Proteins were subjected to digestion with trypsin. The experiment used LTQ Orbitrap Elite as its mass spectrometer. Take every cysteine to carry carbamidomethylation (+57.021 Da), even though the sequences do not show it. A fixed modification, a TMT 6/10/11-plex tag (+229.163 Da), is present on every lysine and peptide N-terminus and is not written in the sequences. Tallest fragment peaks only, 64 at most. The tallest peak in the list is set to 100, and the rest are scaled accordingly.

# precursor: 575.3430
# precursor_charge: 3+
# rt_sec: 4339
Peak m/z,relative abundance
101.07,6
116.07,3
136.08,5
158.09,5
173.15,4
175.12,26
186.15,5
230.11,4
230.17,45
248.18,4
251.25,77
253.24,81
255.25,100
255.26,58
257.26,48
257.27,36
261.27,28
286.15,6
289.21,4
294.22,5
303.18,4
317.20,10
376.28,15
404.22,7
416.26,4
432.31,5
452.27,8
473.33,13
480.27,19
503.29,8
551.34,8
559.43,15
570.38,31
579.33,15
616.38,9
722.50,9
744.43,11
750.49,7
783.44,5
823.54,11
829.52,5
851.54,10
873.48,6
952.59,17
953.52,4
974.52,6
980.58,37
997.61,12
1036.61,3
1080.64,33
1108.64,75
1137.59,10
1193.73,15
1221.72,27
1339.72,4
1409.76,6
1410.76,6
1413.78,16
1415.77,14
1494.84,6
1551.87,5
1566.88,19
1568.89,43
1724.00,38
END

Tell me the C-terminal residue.
Arginine, symbol R.

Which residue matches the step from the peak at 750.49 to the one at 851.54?
The spacing of 101.05 matches threonine (T), whose residue mass is 101.05.

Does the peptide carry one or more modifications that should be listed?
No, there is none to report.

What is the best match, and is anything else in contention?
KYTEQLVTQR (high)

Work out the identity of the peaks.
m/z 1108.64: b5
m/z 230.17: cleaved tag
m/z 1724.00: prec
m/z 980.58: b4
m/z 1080.64: a5
m/z 1221.72: b6
m/z 175.12: y1
m/z 952.59: a4
m/z 1193.73: a6
m/z 559.43: a1
m/z 744.43: y6
m/z 823.54: a3
m/z 851.54: b3
m/z 1137.59: y9
m/z 722.50: a2
m/z 616.38: y5
m/z 503.29: y4
m/z 750.49: b2
m/z 404.22: y3
m/z 873.48: y7
m/z 101.07: Imm-Q
m/z 974.52: y8
m/z 286.15: y2-NH3
m/z 136.08: Imm-Y
m/z 294.22: b1++
m/z 158.09: y1-NH3
m/z 303.18: y2

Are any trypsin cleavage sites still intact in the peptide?
The missed-cleavage count is 1, with no cut after K1.

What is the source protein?
NADH dehydrogenase [ubiquinone] 1 alpha subcomplex subunit 5 (A0A3Q2D9L7), residues 46 to 55.